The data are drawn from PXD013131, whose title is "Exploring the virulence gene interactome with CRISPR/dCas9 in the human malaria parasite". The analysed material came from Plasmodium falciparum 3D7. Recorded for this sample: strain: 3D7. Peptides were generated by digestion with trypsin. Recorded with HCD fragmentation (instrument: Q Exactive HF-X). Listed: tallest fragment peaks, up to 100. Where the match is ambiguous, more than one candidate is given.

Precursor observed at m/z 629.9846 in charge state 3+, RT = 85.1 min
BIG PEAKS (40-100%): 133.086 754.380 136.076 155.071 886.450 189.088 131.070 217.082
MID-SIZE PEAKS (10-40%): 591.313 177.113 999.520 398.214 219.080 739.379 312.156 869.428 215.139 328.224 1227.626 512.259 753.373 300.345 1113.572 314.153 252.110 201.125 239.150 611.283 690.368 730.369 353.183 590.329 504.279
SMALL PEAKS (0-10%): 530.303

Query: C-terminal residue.
K, that is, lysine.

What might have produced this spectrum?
DTLSMLNNIFNINHNK
Certainty: 0.99
Other candidates: nothing close

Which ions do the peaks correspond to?
- a_2, 189.088
- b_2, 217.082
- b_3-H2O, 312.156
- y_3, 398.214
- y_4, 512.259
- y_6, 739.379
- y_7-NH3, 869.428
- y_7, 886.450
- y_8, 999.520
- y_9, 1113.572
- y_10, 1227.626

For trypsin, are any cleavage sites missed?
The peptide contains none.

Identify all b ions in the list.
b2.

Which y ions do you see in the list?
y3, y4, y6, y7, y8, y9 and y10.